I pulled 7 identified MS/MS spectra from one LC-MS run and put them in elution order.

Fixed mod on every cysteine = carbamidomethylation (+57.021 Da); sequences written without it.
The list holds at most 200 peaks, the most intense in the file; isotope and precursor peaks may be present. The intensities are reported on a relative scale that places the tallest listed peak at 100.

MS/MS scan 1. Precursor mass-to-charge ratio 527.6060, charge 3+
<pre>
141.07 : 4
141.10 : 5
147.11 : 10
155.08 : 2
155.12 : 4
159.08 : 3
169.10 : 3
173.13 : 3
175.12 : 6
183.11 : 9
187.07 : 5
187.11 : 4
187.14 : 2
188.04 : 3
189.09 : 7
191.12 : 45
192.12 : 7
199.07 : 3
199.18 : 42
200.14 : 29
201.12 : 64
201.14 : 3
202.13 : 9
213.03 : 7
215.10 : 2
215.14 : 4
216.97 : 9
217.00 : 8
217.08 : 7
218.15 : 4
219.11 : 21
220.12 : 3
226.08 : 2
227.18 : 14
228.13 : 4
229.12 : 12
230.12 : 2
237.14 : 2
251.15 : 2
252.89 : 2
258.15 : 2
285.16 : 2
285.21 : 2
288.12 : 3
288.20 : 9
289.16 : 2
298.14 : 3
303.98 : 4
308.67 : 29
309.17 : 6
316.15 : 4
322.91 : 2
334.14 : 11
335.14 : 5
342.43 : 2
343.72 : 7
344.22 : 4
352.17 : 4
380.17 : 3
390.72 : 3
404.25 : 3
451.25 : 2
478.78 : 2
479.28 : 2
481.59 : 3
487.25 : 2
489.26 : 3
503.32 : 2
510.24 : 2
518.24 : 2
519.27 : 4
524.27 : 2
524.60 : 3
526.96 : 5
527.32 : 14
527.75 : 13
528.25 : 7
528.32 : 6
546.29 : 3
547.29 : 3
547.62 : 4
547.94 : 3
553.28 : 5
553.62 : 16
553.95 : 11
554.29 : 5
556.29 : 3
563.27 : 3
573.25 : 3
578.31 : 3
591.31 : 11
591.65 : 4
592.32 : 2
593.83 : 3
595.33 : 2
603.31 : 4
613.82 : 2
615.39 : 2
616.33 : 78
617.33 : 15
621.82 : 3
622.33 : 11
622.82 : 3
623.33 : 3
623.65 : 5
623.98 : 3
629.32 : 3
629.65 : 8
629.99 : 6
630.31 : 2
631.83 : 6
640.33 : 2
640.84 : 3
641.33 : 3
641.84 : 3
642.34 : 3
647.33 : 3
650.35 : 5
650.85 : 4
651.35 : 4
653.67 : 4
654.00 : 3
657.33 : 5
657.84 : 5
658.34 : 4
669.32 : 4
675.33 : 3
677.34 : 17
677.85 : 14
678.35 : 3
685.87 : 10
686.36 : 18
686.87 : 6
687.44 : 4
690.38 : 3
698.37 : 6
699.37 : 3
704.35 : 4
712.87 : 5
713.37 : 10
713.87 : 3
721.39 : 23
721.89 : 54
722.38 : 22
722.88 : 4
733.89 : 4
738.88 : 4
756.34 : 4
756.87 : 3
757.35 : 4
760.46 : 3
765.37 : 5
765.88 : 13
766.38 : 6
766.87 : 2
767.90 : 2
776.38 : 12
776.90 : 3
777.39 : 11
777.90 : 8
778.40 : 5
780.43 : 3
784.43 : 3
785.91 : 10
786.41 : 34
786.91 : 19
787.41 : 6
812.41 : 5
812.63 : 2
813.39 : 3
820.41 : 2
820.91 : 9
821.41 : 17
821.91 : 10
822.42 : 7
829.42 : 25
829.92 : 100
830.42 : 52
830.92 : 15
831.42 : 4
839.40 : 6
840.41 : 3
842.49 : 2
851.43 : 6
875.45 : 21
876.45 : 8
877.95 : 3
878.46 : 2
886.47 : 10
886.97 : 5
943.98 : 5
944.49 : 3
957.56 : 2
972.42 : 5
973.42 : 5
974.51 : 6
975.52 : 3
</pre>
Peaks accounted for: 175.12 -> y1 | 288.20 -> y2 | 546.29 -> y4 | 675.33 -> y5 | 776.38 -> y6 | 875.45 -> y7 | 974.51 -> y8 | 556.29 -> y9++ | 677.34 -> y12++ | 733.89 -> y13++ | 228.13 -> b2 | 285.16 -> b3 | 657.33 -> y5-H2O | 200.14 -> a2 | 201.14 -> a2 M+1 | 677.85 -> y12++ M+1 | 678.35 -> y12++ M+2 | 876.45 -> y7 M+1
Putative IDs:
* NLGANHVVTEEELR (0.90)
Precursor mass error: +0.5 ppm
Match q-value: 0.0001
Source protein: Enoyl-[acyl-carrier-protein] reductase, mitochondrial (MECR, Q7YS70)

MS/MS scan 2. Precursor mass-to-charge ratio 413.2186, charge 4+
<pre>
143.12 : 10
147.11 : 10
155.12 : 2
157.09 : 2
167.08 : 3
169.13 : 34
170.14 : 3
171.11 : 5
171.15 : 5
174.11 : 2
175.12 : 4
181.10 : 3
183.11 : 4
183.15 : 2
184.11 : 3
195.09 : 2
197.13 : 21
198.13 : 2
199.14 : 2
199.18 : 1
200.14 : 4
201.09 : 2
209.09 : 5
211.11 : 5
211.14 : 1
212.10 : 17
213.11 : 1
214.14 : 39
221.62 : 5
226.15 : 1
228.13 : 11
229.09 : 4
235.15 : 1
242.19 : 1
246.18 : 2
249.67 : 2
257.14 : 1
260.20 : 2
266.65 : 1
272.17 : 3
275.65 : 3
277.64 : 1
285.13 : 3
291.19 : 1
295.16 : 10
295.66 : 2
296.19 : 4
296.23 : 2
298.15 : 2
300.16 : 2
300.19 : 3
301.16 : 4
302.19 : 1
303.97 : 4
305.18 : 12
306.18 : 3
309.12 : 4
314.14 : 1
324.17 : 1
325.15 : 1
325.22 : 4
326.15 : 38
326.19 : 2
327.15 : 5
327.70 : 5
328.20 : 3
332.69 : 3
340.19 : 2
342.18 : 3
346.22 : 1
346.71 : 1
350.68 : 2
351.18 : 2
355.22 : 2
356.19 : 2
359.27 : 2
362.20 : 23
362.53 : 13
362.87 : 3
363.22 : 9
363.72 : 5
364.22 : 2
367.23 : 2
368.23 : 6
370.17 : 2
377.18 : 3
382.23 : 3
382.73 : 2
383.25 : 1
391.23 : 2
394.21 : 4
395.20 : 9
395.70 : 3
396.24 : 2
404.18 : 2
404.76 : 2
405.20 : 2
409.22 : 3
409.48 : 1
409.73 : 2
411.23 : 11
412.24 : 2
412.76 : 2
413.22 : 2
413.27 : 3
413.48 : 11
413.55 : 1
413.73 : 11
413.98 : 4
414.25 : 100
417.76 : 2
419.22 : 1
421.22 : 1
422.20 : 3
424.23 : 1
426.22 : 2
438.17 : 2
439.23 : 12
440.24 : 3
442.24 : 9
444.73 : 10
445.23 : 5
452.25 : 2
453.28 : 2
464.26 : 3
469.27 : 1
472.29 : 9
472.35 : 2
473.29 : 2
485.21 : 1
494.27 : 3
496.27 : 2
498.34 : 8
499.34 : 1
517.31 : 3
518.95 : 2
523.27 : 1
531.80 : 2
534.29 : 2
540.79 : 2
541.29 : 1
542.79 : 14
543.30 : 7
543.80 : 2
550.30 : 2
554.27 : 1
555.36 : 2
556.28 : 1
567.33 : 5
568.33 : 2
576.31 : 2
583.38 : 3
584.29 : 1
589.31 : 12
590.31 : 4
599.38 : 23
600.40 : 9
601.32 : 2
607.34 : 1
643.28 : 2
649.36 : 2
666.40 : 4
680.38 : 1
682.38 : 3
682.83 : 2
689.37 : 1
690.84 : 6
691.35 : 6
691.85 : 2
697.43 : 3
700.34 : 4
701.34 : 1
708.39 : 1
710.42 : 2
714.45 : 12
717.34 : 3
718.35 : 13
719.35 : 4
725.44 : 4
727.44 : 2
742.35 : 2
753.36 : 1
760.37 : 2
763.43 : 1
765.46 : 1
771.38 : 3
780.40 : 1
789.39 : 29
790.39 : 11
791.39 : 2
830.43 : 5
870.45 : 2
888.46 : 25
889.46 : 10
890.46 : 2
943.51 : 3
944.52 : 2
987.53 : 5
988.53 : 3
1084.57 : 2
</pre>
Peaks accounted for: 175.12 -> y1 | 426.22 -> y3 | 717.34 -> y5 | 830.43 -> y6 | 943.51 -> y7 | 540.79 -> y8++ | 576.31 -> y9++ | 690.84 -> y11++ | 171.11 -> b2 | 143.12 -> a2 | 242.19 -> a3 | 413.22 -> parent++++ | 541.29 -> y8++ M+1 | 691.35 -> y11++ M+1 | 691.85 -> y11++ M+2 | 944.52 -> y7 M+1
Putative IDs:
* VAVNDAHLLQYNHR (0.90)
Precursor mass error: +1.2 ppm
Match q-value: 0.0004
Source protein: Galectin (LGALS3, A6QLZ0)

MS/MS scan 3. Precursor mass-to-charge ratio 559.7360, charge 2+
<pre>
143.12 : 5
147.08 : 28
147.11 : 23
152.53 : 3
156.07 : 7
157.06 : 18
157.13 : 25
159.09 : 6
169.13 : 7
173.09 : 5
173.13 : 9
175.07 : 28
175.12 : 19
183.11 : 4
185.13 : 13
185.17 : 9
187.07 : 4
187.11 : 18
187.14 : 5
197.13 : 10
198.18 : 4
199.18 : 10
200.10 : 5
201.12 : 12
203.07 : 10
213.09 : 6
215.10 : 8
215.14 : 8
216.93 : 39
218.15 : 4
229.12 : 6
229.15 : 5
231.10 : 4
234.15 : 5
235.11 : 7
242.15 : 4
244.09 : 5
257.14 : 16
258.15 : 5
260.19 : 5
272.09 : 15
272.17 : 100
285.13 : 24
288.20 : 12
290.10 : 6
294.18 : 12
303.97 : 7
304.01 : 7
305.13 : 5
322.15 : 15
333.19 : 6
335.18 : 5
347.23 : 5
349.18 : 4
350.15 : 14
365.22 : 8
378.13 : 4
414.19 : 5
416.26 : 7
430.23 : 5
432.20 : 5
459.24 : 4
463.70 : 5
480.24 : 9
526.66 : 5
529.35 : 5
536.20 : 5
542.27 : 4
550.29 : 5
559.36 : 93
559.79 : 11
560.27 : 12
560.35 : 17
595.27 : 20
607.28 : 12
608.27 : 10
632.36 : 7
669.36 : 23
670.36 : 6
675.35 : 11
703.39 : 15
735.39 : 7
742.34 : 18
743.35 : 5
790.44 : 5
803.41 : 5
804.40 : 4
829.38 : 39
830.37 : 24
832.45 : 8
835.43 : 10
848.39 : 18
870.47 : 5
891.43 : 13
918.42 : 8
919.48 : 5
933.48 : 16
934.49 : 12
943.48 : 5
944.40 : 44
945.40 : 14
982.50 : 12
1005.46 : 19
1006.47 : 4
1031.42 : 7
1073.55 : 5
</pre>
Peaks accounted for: 147.11 -> y1 | 294.18 -> y2 | 365.22 -> y3 | 480.24 -> y4 | 595.27 -> y5 | 742.34 -> y6 | 829.38 -> y7 | 944.40 -> y8 | 1031.42 -> y9 | 175.07 -> b2 | 290.10 -> b3 | 463.70 -> y8-H2O++ | 157.06 -> b2-H2O | 272.09 -> b3-H2O | 147.08 -> a2 | 378.13 -> FDD internal | 743.35 -> y6 M+1 | 945.40 -> y8 M+1
Putative IDs:
* SSDSFDDAFK (0.99)
Precursor mass error: +0.9 ppm
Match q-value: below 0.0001
Source protein: Cap-specific mRNA (nucleoside-2'-O-)-methyltransferase 1 (CMTR1, A2VE39)

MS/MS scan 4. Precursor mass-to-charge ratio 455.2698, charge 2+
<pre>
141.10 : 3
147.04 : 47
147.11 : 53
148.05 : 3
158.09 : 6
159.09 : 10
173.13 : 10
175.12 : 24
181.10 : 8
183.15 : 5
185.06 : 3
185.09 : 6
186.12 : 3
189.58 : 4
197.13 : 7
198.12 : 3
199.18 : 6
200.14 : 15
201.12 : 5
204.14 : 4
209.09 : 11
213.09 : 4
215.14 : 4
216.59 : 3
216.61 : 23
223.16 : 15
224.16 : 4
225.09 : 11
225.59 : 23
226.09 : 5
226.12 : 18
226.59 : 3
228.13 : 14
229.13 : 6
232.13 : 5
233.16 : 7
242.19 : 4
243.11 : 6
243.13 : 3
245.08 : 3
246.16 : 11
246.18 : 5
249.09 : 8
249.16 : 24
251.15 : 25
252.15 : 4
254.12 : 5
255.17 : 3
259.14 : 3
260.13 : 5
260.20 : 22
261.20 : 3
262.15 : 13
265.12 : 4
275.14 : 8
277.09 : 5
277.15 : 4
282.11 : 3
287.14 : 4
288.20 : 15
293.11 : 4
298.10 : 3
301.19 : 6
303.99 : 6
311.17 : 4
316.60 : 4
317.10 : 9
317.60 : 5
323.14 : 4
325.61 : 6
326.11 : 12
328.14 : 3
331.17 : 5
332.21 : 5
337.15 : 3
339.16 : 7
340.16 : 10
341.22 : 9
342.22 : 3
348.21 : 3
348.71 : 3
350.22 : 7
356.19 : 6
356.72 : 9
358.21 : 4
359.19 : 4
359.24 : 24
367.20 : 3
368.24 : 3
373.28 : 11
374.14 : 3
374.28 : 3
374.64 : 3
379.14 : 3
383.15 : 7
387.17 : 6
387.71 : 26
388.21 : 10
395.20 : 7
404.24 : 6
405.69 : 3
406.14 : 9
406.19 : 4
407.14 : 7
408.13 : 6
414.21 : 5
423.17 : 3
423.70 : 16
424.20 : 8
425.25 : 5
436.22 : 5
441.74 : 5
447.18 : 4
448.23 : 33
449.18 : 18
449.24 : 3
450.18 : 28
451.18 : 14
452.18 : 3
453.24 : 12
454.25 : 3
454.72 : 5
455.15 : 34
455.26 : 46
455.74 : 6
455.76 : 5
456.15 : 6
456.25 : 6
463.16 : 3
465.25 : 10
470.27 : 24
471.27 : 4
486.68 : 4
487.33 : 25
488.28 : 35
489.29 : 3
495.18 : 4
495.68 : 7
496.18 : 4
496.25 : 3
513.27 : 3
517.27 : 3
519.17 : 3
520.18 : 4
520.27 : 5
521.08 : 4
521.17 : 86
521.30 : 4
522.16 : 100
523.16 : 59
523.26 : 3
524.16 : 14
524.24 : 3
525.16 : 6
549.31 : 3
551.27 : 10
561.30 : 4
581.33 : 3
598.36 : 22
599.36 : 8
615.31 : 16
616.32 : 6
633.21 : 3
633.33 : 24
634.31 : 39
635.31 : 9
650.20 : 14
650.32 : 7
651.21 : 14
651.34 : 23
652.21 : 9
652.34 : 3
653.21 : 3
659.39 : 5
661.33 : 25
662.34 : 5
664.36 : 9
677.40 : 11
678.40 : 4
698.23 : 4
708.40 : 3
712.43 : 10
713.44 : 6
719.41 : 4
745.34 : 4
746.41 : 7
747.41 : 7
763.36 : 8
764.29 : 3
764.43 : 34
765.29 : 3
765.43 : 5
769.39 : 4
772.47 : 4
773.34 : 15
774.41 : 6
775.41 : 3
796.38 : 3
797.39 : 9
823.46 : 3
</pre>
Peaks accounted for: 147.11 -> y1 | 246.18 -> y2 | 659.39 -> y5 | 772.47 -> y6 | 251.15 -> b2 | 551.27 -> b4 | 664.36 -> b5 | 223.16 -> a2 | 455.26 -> parent++ | 159.09 -> Imm-W | 224.16 -> a2 M+1 | 252.15 -> b2 M+1
Putative IDs:
* HLNWIVK (0.90)
Precursor mass error: +2.0 ppm
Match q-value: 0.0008
Source protein: GZMA protein (GZMA, A5PK33)

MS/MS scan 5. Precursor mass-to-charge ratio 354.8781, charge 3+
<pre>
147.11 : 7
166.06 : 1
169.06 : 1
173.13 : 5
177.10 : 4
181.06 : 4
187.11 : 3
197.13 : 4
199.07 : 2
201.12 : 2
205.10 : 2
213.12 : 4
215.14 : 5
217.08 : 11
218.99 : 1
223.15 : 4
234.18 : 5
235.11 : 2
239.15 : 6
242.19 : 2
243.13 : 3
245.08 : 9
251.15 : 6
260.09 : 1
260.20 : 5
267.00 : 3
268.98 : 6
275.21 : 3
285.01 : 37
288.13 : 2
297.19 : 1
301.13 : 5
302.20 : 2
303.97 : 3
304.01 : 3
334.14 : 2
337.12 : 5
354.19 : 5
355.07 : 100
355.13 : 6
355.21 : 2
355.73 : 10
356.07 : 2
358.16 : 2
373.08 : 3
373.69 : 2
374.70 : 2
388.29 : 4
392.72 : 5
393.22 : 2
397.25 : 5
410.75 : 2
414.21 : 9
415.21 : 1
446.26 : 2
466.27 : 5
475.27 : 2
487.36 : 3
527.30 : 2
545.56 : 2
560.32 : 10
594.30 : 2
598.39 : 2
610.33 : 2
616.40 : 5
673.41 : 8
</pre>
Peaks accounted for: 147.11 -> y1 | 275.21 -> y2 | 388.29 -> y3 | 487.36 -> y4 | 616.40 -> y5 | 410.75 -> y7++ | 475.27 -> y8++ | 243.13 -> b2 | 598.39 -> y5-H2O | 466.27 -> y8-H2O++ | 215.14 -> a2
Putative IDs:
* IEGFEVLKK (0.99)
Precursor mass error: +0.4 ppm
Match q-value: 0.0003
Source protein: Protein phosphatase 1 regulatory subunit 7 (PPP1R7, Q3T0W4)

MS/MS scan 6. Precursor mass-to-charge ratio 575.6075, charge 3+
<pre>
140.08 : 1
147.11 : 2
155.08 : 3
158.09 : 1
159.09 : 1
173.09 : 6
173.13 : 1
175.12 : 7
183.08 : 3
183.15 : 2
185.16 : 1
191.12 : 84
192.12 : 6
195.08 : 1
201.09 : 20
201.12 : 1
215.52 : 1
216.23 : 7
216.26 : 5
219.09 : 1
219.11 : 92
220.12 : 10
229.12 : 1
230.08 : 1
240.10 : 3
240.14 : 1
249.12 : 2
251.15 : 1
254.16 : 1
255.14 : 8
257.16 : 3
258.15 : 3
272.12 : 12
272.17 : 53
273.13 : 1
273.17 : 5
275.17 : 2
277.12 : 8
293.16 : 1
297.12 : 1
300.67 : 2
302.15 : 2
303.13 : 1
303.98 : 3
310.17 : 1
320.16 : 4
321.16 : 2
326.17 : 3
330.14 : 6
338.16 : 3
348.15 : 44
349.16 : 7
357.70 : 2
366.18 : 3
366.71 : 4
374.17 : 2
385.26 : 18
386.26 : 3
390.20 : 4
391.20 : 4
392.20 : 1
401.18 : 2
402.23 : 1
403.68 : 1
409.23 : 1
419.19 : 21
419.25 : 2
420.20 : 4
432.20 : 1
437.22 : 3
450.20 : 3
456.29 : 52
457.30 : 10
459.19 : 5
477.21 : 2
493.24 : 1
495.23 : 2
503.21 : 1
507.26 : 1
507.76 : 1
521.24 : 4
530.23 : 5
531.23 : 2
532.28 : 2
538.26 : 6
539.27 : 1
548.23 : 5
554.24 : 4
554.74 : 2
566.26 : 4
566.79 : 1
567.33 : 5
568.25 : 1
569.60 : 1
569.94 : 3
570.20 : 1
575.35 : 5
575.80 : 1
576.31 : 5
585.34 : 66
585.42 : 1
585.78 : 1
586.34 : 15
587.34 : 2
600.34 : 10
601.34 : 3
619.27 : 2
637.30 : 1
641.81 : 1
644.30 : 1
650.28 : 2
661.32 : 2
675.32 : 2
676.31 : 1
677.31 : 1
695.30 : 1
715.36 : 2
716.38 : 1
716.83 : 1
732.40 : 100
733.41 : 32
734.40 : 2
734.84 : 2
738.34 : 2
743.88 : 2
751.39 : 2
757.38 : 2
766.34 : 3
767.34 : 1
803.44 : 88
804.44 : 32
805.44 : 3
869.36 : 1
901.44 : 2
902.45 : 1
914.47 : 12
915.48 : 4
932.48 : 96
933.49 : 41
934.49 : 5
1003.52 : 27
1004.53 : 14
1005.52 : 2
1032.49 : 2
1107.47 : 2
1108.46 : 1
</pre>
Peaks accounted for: 147.11 -> y1 | 275.17 -> y2 | 390.20 -> y3 | 600.34 -> y5 | 300.67 -> y5++ | 715.36 -> y6 | 901.44 -> y7 | 1032.49 -> y8 | 641.81 -> y10++ | 734.84 -> y12++ | 257.16 -> y2-H2O | 258.15 -> y2-NH3 | 240.10 -> b2-NH3 | 297.12 -> b3-NH3 | 538.26 -> b5-H2O | 675.32 -> b6-H2O | 676.31 -> b6-NH3 | 338.16 -> b6-H2O++ | 403.68 -> b7-H2O++ | 1107.47 -> b9-H2O | 554.24 -> b9-H2O++ | 569.60 -> parent-H2O+++ | 569.94 -> parent-NH3+++ | 159.09 -> Imm-W | 539.27 -> b5-H2O M+1 | 554.74 -> b9-H2O++ M+1 | 601.34 -> y5 M+1
Putative IDs:
* QQGELHMWDPIDQK (0.90)
Precursor mass error: +1.1 ppm
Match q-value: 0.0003
Source protein: 1-phosphatidylinositol 4,5-bisphosphate phosphodiesterase gamma (PLCG2, A0AAA9S613)

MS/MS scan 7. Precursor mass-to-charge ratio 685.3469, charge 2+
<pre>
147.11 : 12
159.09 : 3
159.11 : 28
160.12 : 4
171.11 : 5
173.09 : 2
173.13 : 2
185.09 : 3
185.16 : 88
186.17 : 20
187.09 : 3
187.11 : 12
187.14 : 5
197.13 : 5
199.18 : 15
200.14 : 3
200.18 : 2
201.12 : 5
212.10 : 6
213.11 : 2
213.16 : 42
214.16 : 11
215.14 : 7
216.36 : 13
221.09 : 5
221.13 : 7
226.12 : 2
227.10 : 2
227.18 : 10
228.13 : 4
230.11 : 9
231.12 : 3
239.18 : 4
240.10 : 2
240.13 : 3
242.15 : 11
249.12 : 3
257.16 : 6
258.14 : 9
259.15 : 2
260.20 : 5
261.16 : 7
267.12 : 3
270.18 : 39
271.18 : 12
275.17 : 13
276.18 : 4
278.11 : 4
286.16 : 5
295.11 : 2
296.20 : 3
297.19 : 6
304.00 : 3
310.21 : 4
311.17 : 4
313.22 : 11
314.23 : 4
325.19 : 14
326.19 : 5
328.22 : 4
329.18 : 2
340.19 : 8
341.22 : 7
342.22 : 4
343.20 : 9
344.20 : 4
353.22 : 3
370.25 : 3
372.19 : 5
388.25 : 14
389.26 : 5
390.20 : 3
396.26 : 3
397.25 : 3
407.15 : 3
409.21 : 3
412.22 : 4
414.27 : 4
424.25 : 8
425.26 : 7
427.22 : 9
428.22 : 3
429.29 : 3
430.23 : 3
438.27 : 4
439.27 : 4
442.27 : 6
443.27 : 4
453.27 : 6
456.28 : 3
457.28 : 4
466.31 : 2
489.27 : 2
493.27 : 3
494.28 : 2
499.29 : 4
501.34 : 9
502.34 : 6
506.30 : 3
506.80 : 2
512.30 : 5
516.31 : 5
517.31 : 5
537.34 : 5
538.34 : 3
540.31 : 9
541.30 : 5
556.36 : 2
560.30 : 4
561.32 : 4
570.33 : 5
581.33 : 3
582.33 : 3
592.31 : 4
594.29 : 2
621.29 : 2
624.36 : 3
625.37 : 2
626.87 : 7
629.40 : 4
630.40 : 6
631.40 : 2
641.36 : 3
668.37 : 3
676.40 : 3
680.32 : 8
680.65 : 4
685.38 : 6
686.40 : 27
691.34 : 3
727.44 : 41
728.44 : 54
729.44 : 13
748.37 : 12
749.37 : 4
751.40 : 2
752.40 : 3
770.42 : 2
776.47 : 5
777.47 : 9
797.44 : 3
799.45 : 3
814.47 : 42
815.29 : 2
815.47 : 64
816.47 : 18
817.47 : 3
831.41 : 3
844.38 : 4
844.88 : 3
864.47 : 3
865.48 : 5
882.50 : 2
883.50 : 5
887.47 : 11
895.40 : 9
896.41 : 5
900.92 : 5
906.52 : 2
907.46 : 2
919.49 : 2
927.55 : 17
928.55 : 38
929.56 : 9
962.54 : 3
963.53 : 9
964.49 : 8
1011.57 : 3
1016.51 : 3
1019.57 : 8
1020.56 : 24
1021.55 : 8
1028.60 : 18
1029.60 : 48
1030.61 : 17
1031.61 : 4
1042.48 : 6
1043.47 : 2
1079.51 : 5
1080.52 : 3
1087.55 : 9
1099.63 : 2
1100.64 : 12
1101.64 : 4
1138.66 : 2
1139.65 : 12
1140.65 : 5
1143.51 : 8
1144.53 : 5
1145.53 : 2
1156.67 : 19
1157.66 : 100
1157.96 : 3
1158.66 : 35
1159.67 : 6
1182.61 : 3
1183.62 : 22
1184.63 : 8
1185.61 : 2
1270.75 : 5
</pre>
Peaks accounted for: 147.11 -> y1 | 261.16 -> y2 | 390.20 -> y3 | 489.27 -> y4 | 560.30 -> y5 | 691.34 -> y6 | 748.37 -> y7 | 895.40 -> y8 | 1042.48 -> y9 | 1143.51 -> y10 | 227.18 -> b2 | 328.22 -> b3 | 372.19 -> y3-H2O | 1079.51 -> y10-CH4SO | 310.21 -> b3-H2O | 457.28 -> b4-H2O | 199.18 -> a2 | 200.18 -> a2 M+1 | 749.37 -> y7 M+1 | 896.41 -> y8 M+1 | 1043.47 -> y9 M+1 | 1080.52 -> y10-CH4SO M+1 | 1144.53 -> y10 M+1 | 1145.53 -> y10 M+2
Putative IDs:
* LLTFM(ox)GMAVENK (0.85)
Precursor mass error: +0.8 ppm
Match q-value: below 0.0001
Source protein: Eukaryotic translation initiation factor 3 subunit M (EIF3M, Q3T148)
Probable second peptide in the scan: VLGATLSPELIQK (2+, m/z 684.91): 213.16 -> b2 | 270.18 -> b3 | 275.17 -> y2 | 388.25 -> y3 | 442.27 -> b5 | 501.34 -> y4 | 727.44 -> y6 | 814.47 -> y7 | 927.55 -> y8 | 1028.60 -> y9 | 1099.63 -> y10

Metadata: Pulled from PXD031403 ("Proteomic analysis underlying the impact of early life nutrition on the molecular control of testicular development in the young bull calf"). Biological source: Bos taurus. Experimental condition: material: testes parenchyma. Peptides were generated by digestion with trypsin. Fragmentation by HCD; spectra measured on Q Exactive.